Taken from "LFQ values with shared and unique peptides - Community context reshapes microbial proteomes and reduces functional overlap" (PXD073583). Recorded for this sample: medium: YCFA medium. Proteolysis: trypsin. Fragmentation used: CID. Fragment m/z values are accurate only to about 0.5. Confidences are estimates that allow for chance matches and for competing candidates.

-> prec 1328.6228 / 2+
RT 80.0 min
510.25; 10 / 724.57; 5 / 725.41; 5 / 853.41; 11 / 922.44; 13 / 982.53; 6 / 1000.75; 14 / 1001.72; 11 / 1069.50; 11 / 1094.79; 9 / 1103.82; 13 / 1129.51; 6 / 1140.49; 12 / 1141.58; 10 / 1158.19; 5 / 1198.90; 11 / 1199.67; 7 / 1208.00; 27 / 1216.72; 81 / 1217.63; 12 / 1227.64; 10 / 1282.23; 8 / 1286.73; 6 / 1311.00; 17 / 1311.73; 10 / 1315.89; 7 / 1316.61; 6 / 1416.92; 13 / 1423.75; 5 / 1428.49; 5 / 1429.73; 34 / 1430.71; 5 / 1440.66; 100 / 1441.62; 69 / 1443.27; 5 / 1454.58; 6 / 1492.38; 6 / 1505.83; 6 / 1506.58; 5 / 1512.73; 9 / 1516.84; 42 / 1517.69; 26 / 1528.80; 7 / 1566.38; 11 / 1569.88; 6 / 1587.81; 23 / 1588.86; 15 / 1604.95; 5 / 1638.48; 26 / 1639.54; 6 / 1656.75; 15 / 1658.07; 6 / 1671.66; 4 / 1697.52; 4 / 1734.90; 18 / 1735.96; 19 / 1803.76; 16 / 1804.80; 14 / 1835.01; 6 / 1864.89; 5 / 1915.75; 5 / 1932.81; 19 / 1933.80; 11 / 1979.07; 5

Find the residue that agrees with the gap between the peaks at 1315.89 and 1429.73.
Observed difference: 113.84. Matching residue: asparagine (N). Residue mass: 114.04.

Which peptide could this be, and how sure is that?
- (pyro)-QLPELNDEFASNVSEFETLAEYK: 99%

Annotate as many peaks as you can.
1440.66 [b(13)] | 1216.72 [y(10) or y(21)^2] | 1441.62 [b(13)+i] | 1516.84 [y(13)] | 1429.73 [y(12)] | 1517.69 [y(13)+i] | 1587.81 [y(14)] | 1735.96 [y(15)+i] | 1932.81 [b(17)] | 1734.90 [y(15)] | 1803.76 [b(16)] | 1588.86 [y(14)+i] | 1656.75 [b(15)] | 1000.75 [y(8)] | 1804.80 [b(16)+i] | 922.44 [b(8)] | 1103.82 [y(19)^2] | 1140.49 [b(10)] | 1001.72 [y(8)+i] | 1933.80 [b(17)+i] | 853.41 [y(7)] | 1069.50 [b(9)] | 1141.58 [b(10)+i] | 510.25 [y(4)] | 1227.64 [b(11)] | 1094.79 [y(19)-18^2] | 1315.89 [y(11)] | 1129.51 [y(9)] | 1569.88 [y(14)-18] | 982.53 [y(8)-18] | 1423.75 [b(13)-17] | 1915.75 [b(17)-17] | 1979.07 [y(17)] | 724.57 [y(6)] | 1430.71 [y(12)+i]

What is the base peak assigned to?
m/z 1440.66 is labelled b(13), which refers to the first 13 residues (QLPELNDEFASNV), charge 1+.

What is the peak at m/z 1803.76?
m/z: 1803.76 | Ion: b(16) | Description: the first 16 residues (QLPELNDEFASNVSEF), charge 1+

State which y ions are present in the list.
y4, y6, y7, y8, y9, y11, y12, y13, y14, y15, y17 and y19.

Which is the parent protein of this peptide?
Trigger factor (tig, A0A1M6FL79, Butyrivibrio fibrisolvens), residues 246 to 268.